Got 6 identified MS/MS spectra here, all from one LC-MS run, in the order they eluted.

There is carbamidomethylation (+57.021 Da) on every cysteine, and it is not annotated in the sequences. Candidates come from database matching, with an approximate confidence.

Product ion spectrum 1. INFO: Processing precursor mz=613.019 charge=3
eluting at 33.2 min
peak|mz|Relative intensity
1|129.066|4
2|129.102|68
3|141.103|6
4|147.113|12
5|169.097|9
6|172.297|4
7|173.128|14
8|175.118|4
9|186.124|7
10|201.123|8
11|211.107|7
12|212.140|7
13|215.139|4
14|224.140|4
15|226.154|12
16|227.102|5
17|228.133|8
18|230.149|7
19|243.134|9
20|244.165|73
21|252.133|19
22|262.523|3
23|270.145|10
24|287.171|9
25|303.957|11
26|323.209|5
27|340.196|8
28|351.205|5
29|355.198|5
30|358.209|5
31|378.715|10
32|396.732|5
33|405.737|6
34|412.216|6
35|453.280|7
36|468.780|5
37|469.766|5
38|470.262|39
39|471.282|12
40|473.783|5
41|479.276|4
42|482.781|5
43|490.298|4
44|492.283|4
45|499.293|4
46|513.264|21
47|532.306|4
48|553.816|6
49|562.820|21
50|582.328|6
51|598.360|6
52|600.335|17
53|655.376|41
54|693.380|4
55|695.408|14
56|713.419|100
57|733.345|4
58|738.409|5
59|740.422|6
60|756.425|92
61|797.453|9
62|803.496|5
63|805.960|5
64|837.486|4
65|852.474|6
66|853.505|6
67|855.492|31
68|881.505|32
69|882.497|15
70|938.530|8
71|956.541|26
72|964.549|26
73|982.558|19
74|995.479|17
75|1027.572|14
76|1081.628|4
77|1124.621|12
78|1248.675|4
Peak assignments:
713.419 → b7
756.425 → y7
244.165 → y2
129.102 → y1-H2O
655.376 → y6
470.262 → y4
881.505 → b9
855.492 → y8
964.549 → b10-H2O
956.541 → y9
562.820 → y11 2+
982.558 → b10
252.133 → internal PAT-H2O
600.335 → b6
695.408 → b7-H2O
1027.572 → y10
173.128 → internal TV-CO
226.154 → y2-H2O
147.113 → y1
1124.621 → y11
270.145 → internal PAT
378.715 → y7 2+
169.097 → internal PA
797.453 → b16 2+
287.171 → internal GTK
243.134 → internal IE
938.530 → y9-H2O
340.196 → b4-H2O
201.123 → internal TV
453.280 → b5-H2O
230.149 → internal TK
186.124 → internal GK
212.140 → internal TK-H2O
740.422 → y14 2+
412.216 → internal GKPE
598.360 → y5
405.737 → b8 2+
553.816 → y11-H2O 2+
582.328 → b6-H2O
141.103 → internal PA-CO
469.766 → y9-H2O 2+
482.781 → b10-H2O 2+
738.409 → y7-H2O
227.102 → internal PE
355.198 → y3-H2O
358.209 → b4
396.732 → b8-H2O 2+
1081.628 → b11
215.139 → internal IE-CO
837.486 → y8-H2O
532.306 → b11-H2O 2+
129.066 → b2
Peptide: AGTKIELPATVTGKPEPK (0.99)
Observed mass: 1836.035 Da

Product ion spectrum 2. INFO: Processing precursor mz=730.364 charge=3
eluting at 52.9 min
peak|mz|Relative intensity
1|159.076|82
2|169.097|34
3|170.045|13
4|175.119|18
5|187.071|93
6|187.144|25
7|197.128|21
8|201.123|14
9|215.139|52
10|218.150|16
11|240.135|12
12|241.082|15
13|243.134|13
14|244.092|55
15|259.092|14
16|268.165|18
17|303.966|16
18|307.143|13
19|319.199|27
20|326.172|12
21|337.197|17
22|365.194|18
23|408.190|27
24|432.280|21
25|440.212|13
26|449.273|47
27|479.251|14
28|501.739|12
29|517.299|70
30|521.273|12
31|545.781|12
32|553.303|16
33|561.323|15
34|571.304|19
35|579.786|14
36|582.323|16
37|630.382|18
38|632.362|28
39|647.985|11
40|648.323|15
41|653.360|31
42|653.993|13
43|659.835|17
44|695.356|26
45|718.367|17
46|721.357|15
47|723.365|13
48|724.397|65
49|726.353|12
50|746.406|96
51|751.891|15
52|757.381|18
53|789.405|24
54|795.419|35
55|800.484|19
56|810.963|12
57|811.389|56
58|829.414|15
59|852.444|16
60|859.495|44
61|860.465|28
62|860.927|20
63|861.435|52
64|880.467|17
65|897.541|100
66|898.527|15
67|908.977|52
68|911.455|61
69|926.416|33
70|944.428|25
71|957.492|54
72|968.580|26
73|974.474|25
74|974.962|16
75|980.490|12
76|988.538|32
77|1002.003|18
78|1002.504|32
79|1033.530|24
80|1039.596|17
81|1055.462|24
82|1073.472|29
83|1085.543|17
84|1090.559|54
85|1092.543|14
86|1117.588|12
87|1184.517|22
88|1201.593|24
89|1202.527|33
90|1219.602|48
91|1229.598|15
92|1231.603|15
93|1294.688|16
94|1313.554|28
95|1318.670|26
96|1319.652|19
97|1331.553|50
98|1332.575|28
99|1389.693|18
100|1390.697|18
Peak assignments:
187.071 → b2
159.076 → a2
244.092 → b3
1090.559 → y10
908.977 → y18 2+
1219.602 → y11
795.419 → y15 2+
1002.504 → y20 2+ isotope
408.190 → y3
1318.670 → y12
695.356 → y13 2+
1033.530 → y9
1201.593 → y11-H2O
1390.697 → y13 isotope
1002.003 → y20 2+
1389.693 → y13
880.467 → y17 2+
659.835 → y12 2+
721.357 → y6
751.891 → y14 2+
307.143 → y2
726.353 → b16-NH3 2+
521.273 → y4
545.781 → y10 2+
Peptide: DAGEGGLSLAVEGPSKAEITCK (0.99)
Observed mass: 2188.070 Da
Likely co-fragmented peptide: APSTTIPKENLAAPAVLPVSSK (3+, m/z 731.08): b2 169.097, y5 517.299, b6 571.304, y6 630.382, y8 800.484, y9 897.541, y10 968.580

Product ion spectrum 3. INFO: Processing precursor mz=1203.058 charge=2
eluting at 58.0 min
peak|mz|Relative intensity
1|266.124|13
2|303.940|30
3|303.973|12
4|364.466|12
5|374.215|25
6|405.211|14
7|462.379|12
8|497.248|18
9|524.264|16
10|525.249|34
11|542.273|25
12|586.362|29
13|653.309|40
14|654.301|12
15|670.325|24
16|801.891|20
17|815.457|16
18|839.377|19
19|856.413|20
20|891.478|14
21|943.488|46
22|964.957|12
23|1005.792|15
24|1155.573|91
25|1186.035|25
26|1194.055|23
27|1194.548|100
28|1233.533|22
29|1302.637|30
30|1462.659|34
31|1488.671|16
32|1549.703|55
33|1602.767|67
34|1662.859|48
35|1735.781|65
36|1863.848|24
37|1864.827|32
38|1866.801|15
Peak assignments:
1194.548 → prec-NH3 2+
1155.573 → y10
1735.781 → y14
1549.703 → y13
943.488 → y8
653.309 → b5-NH3
1462.659 → y12
525.249 → b4-NH3
1302.637 → y11
586.362 → y5
542.273 → b4
374.215 → y3
1863.848 → y15
670.325 → b5
1194.055 → prec-H2O 2+
1233.533 → b9-NH3
856.413 → b6
839.377 → b6-NH3
524.264 → b4-H2O
405.211 → b3
266.124 → internal HQ
Peptide: QYLHQWSCFPDQNDVIQAR (0.99)
Observed mass: 2404.101 Da

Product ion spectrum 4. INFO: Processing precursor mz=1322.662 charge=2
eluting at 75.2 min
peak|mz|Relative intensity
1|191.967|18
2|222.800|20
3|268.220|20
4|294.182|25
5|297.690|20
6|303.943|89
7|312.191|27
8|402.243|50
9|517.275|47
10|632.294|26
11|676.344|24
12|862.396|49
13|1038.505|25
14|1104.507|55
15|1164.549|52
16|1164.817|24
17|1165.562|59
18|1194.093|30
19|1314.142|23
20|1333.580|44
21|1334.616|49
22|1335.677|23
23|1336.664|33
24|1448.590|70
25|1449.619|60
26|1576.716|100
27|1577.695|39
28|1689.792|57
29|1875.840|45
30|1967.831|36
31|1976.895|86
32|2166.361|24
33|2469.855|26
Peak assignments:
1576.716 → y13
1976.895 → y16
1448.590 → y12
1689.792 → y14
1104.507 → y9
402.243 → y3
862.396 → y7
517.275 → y4
1875.840 → y15
1333.580 → y11
1194.093 → y20 2+
312.191 → internal PIT
632.294 → y5
1038.505 → y17 2+
1314.142 → prec-NH3 2+
Peptide: GSLPITVTWLKDNDEITEDDNIR (0.99)
Observed mass: 2643.309 Da

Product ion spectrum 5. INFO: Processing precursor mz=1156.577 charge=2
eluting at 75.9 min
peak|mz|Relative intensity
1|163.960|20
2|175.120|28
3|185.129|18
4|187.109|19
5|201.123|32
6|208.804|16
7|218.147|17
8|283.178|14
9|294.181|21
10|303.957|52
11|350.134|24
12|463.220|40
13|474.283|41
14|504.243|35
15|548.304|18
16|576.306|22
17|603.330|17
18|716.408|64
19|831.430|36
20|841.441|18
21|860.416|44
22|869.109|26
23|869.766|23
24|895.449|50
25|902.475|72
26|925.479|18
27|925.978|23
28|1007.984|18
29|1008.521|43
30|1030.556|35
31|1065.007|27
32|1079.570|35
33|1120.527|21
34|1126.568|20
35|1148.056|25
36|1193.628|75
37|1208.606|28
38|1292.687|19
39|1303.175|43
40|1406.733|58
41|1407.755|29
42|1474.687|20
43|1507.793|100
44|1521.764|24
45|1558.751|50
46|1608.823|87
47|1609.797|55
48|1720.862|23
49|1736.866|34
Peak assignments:
1608.823 → y13
1193.628 → y9
902.475 → y7
716.408 → y5
1406.733 → y11
860.416 → y14-NH3 2+
474.283 → y3
463.220 → b4
831.430 → y6
1030.556 → y8
1736.866 → y14
175.120 → y1
1148.056 → prec-NH3 2+
350.134 → internal AYD
1521.764 → y12
925.978 → y15 2+ isotope
576.306 → b5
1292.687 → y10
185.129 → b2
925.479 → y15 2+
603.330 → y4
Peptide: IAYDLQSDNVYKADLEWLR (0.99)
Observed mass: 2311.139 Da

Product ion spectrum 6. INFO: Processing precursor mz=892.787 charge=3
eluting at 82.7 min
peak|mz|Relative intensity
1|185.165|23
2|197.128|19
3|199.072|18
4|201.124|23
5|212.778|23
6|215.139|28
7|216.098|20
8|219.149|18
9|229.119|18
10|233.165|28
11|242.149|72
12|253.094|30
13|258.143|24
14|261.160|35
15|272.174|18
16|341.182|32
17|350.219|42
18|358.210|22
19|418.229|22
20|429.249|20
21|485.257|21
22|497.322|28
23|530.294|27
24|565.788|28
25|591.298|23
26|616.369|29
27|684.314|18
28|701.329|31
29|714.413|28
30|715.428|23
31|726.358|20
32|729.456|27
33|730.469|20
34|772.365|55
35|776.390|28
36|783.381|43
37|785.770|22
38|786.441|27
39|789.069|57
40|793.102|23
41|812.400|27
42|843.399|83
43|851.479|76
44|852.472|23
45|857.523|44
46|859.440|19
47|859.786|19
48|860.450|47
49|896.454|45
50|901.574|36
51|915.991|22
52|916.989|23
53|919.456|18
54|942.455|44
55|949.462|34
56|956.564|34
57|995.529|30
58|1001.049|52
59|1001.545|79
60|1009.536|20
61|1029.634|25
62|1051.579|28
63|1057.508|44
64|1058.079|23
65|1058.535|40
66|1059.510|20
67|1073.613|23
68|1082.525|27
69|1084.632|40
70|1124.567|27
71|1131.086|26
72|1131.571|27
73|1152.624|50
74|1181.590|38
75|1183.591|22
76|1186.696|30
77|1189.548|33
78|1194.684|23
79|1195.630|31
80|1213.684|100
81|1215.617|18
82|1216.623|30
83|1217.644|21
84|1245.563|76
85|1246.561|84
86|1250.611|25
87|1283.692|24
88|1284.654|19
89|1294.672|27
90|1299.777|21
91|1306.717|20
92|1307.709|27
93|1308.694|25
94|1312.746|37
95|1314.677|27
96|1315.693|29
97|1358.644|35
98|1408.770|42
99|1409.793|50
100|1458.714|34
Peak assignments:
1246.561 → y11 isotope
843.399 → y7
1245.563 → y11
772.365 → y6
860.450 → b9-NH3
1057.508 → y9
942.455 → y8
1358.644 → y12
701.329 → y5
485.257 → y3
859.440 → b17-NH3 2+
Peptide: TAIAKAGYTDQVVIGMDVAASEFYR (0.90)
Observed mass: 2675.339 Da

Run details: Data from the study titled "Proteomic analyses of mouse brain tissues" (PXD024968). Derived from Mus musculus. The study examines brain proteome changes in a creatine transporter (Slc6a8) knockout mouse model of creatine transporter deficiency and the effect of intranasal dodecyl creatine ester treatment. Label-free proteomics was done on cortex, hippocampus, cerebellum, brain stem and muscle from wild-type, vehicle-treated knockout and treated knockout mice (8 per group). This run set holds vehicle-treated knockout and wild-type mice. For digestion, trypsin was used. Instrument: Q Exactive HF; fragmentation: HCD.